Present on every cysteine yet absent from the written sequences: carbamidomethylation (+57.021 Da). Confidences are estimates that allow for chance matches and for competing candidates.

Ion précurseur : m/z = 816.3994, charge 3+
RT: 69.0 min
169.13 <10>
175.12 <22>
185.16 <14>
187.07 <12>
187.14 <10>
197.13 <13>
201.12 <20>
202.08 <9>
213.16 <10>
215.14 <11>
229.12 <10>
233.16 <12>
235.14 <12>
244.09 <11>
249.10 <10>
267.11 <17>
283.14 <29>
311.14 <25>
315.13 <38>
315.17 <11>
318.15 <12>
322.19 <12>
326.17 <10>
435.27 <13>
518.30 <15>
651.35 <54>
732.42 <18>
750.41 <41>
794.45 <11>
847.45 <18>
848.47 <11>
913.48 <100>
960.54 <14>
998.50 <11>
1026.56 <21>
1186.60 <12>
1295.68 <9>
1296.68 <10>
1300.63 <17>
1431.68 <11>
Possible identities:
1. ADQIGM(+15.99)LATVMNCIYVSEIFR	very strong
Calculated mass: 2446.1695 Da | Backbone bonds with an ion: 12 of 20 | Source protein: Uridylate kinase (pyrH, C7GFX5) | Position in protein: 66-86 | Taxon: Roseburia intestinalis | Precursor neutral mass: 2446.176 Da | Order not shown by the fragments: A1-D2, I4-V10, S17-E18
Assigned peaks: {"175.12": "y1", "187.07": "b2", "201.12": "internal TV", "244.09": "internal DQ", "315.13": "b3", "318.15": "internal IGM(+15.99)", "322.19": "y2", "435.27": "y3", "651.35": "y5", "750.41": "y6", "913.48": "y7", "998.50": "b10-H2O", "1026.56": "y8", "1186.60": "y9", "1300.63": "y10", "1431.68": "y11"}
Likely interfering peptide: YFVSNPVETIYTALDGTSNILK, 3+, precursor 815.76. Ions: b2 311.14, y7 732.42, y8 847.45, y9 960.54, y12 1295.68

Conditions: Sample source (organism): Roseburia intestinalis L1-82. Recorded for this sample: strain: L1-82; genome: PRJNA30005; medium: YCFA with 0.5% glucose; time: mid-exponential phase. Protein cleavage by trypsin. Fragmentation: HCD; instrument: Q Exactive.